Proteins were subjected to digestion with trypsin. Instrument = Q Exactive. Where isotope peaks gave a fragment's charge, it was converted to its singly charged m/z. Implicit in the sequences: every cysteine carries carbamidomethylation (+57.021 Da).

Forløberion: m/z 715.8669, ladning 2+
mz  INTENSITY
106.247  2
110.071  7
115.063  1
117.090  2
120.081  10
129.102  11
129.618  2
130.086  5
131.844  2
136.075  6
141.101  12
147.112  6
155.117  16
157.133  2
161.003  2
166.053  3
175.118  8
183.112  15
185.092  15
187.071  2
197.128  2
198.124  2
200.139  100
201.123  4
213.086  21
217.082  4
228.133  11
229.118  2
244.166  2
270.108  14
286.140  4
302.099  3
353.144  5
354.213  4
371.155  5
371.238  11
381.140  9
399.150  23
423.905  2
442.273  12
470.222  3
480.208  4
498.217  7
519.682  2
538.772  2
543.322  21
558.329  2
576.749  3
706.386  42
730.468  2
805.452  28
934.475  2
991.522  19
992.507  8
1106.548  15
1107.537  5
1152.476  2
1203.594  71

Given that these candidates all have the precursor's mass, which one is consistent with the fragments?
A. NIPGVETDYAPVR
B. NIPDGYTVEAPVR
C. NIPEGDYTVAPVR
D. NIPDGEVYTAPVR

D = NIPDGEVYTAPVR. Matched ions (b and y): 6 for A, 7 for B, 7 for C and 10 for D.

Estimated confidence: very high, 99%
Ion assignments: y(1) (175.118), y(3) (371.238), y(4) (442.273), y(5) (543.322), y(6) (706.386), y(7) (805.452), y(9) (991.522), y(10) (1106.548), y(11) (1203.594), b(2) (228.133), y(3)-NH3 (354.213), b(5)-NH3 (480.208), a(2) (200.139), int. PD-CO (185.092), int. GE (187.071), int. PV (197.128), int. EV-CO (201.123), int. PD (213.086), int. EV (229.118), int. PDG (270.108), int. GEV (286.140), int. DGE (302.099), int. PDGE (399.150), int. PDGEV (498.217), imm. Y (136.075)